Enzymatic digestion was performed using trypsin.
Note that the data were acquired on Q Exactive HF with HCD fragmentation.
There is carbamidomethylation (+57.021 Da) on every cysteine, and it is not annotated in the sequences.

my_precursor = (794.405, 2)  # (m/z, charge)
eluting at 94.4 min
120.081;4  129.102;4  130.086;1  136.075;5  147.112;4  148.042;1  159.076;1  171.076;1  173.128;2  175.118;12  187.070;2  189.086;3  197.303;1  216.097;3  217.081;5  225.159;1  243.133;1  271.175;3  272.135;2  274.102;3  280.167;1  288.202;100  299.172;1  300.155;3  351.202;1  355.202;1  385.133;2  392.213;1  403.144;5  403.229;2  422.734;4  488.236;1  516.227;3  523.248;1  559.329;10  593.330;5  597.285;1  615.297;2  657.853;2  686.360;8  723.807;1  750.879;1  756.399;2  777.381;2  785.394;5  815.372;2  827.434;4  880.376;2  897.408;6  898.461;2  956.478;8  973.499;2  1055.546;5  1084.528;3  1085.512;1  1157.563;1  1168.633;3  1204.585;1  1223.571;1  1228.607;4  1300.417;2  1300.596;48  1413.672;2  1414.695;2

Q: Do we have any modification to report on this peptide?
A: None to report.

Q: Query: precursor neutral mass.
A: 1586.795 Da, found by subtracting 1.00728 from the m/z and multiplying the difference by 2.

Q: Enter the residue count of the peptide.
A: It contains 14 residues.

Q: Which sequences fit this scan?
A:
1. SEGELVEAVDRDLR: 99%

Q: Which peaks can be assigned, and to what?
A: 159.08 is int(EG-CO); 175.12 is y1; 187.07 is int(EG); 189.09 is a2; 217.08 is b2; 243.13 is int(EL); 271.18 is y2-NH3; 272.14 is int(DR); 274.10 is b3; 288.20 is y2; 300.16 is int(GEL); 385.13 is b4-H2O; 403.14 is b4; 403.23 is y3; 422.73 is y7^2; 488.24 is a5; 516.23 is b5; 559.33 is y4; 593.33 is y10^2; 597.29 is b6-H2O; 615.30 is b6; 657.85 is y11^2; 686.36 is y12^2; 750.88 is y13^2; 756.40 is y6-NH3; 785.39 is precursor-H2O^2; 815.37 is b8; 827.43 is y7-NH3; 956.48 is y8-NH3; 973.50 is y8; 1055.55 is y9-NH3; 1168.63 is y10-NH3; 1300.60 is b12; 1413.67 is b13
Probable second peptide in the scan: TNTDFLPYNGDGFK [z=2] - 147.11 is y1; 216.10 is b2; 351.20 is y3; 523.25 is y5; 897.41 is y8; 1157.56 is y10